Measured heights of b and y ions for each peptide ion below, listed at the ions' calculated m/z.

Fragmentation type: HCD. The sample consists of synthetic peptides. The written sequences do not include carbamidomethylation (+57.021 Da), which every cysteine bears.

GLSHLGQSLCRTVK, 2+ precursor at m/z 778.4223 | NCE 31
```text
ion at 1048.557, 100 "y9";
ion at 693.368, 56 "b7";
ion at 649.854, 44 "y11^2";
ion at 1161.641, 44 "y10";
ion at 508.288, 38 "b5";
ion at 705.370, 38 "b13^2";
ion at 395.204, 31 "b4";
ion at 655.835, 19 "b12^2";
ion at 863.477, 19 "y7";
ion at 565.309, 12 "b6";
ion at 663.361, 12 "y5";
ion at 991.535, 12 "y8";
ion at 147.113, 6 "y1";
ion at 776.445, 6 "y6"
```

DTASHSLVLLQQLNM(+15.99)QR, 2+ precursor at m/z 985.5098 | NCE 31
```text
ion at 811.394, 100 "b8";
ion at 1159.625, 87 "y9";
ion at 599.242, 77 "b6";
ion at 712.326, 71 "b7";
ion at 1046.541, 71 "y8";
ion at 512.210, 59 "b5";
ion at 1258.694, 58 "y10";
ion at 933.457, 57 "y7";
ion at 1458.810, 50 "y12";
ion at 924.479, 46 "b9";
ion at 175.119, 39 "y1";
ion at 798.438, 36 "y13^2";
ion at 805.398, 35 "y6";
ion at 564.256, 29 "y4";
ion at 1037.563, 29 "b10";
ion at 1371.778, 25 "y11";
ion at 677.340, 20 "y5";
ion at 841.954, 13 "y14^2";
ion at 1165.621, 12 "b11";
ion at 1293.680, 12 "b12";
ion at 927.996, 9 "y16^2";
ion at 1406.764, 9 "b13";
ion at 877.473, 8 "y15^2"
```

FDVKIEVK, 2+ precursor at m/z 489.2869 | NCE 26
```text
ion at 358.239, 100 "y6^2";
ion at 246.181, 84 "y2";
ion at 715.471, 69 "y6";
ion at 263.103, 65 "b2";
ion at 732.393, 62 "b6";
ion at 616.403, 55 "y5";
ion at 147.113, 44 "y1";
ion at 488.308, 42 "y4";
ion at 415.753, 39 "y7^2";
ion at 830.498, 35 "y7";
ion at 831.461, 32 "b7";
ion at 603.350, 13 "b5";
ion at 362.171, 11 "b3";
ion at 375.224, 9 "y3";
ion at 308.705, 4 "y5^2"
```

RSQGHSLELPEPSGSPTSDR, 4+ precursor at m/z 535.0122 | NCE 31
```text
ion at 504.765, 100 "b9^2";
ion at 448.223, 98 "b8^2";
ion at 575.278, 63 "y5";
ion at 617.812, 48 "b11^2";
ion at 452.212, 30 "y9^2";
ion at 288.143, 29 "y5^2";
ion at 719.332, 27 "y7";
ion at 1008.522, 23 "b9";
ion at 806.364, 21 "y8";
ion at 895.438, 17 "b8";
ion at 175.119, 15 "y1";
ion at 478.226, 15 "y4";
ion at 903.417, 15 "y9";
ion at 327.159, 12 "b6^2";
ion at 553.291, 11 "b10^2";
ion at 662.310, 10 "y6";
ion at 383.701, 8 "b7^2";
ion at 566.279, 7 "b5";
ion at 377.178, 6 "y3";
ion at 653.311, 5 "b6";
ion at 766.395, 5 "b7";
ion at 283.643, 4 "b5^2";
ion at 738.365, 4 "b14^2";
ion at 331.659, 3 "y6^2";
ion at 1234.617, 3 "b11";
ion at 369.196, 2 "b10^3";
ion at 429.220, 2 "b4";
ion at 709.855, 2 "b13^2";
ion at 786.381, 1 "y15^2"
```

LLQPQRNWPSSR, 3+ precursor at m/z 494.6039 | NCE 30
```text
ion at 564.289, 100 "y9^2";
ion at 628.318, 63 "y10^2";
ion at 446.236, 20 "y4";
ion at 684.860, 17 "y11^2";
ion at 227.175, 11 "b2";
ion at 175.119, 9 "y1";
ion at 355.234, 5 "b3";
ion at 223.622, 3 "y4^2";
ion at 349.183, 3 "y3";
ion at 632.315, 1 "y5";
ion at 654.346, 1 "b11^2";
ion at 746.358, 1 "y6"
```

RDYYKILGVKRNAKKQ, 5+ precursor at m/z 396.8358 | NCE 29
```text
ion at 272.135, 100 "b2";
ion at 435.199, 74 "b3";
ion at 514.820, 49 "y9^2";
ion at 571.362, 35 "y10^2";
ion at 598.262, 33 "b4";
ion at 436.775, 30 "y7^2";
ion at 420.224, 25 "b6^2";
ion at 461.637, 22 "y12^3";
ion at 381.244, 20 "y10^3";
ion at 418.938, 17 "y11^3";
ion at 726.357, 17 "b5";
ion at 275.171, 14 "y2";
ion at 627.904, 14 "y11^2";
ion at 147.076, 9 "y1";
ion at 343.549, 7 "y9^3";
ion at 515.991, 7 "y13^3";
ion at 486.309, 6 "y8^2";
ion at 324.542, 4 "y8^3";
ion at 363.682, 4 "b5^2";
ion at 372.727, 4 "y6^2";
ion at 505.277, 4 "b8^2";
ion at 403.266, 3 "y3";
ion at 476.766, 3 "b7^2";
ion at 237.655, 1 "y4^2";
ion at 569.334, 1 "b14^3";
ion at 691.951, 1 "y12^2"
```

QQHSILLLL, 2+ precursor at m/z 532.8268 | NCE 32
```text
ion at 707.383, 100 "b6";
ion at 820.468, 83 "b7";
ion at 245.186, 56 "y2";
ion at 132.102, 34 "y1";
ion at 594.299, 27 "b5";
ion at 354.195, 25 "b6^2";
ion at 394.183, 11 "b3";
ion at 481.215, 11 "b4";
ion at 933.552, 8 "b8";
ion at 410.737, 6 "b7^2";
ion at 297.653, 5 "b5^2"
```

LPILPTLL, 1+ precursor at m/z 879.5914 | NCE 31
```text
ion at 324.228, 100 "b3";
ion at 211.144, 53 "b2";
ion at 443.286, 44 "y4";
ion at 437.312, 39 "b4";
ion at 534.365, 10 "b5";
ion at 556.370, 10 "y5";
ion at 766.507, 2 "y7";
ion at 346.234, 1 "y3"
```

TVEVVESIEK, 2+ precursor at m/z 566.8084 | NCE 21
```text
ion at 932.494, 100 "y8";
ion at 201.123, 59 "b2";
ion at 704.383, 23 "y6";
ion at 803.451, 22 "y7";
ion at 330.166, 19 "b3";
ion at 605.314, 13 "y5";
ion at 429.234, 11 "b4";
ion at 466.750, 7 "y8^2";
ion at 476.271, 6 "y4";
ion at 528.303, 4 "b5";
ion at 147.113, 2 "y1";
ion at 276.155, 2 "y2";
ion at 352.695, 2 "y6^2";
ion at 516.285, 2 "y9^2";
ion at 657.345, 2 "b6"
```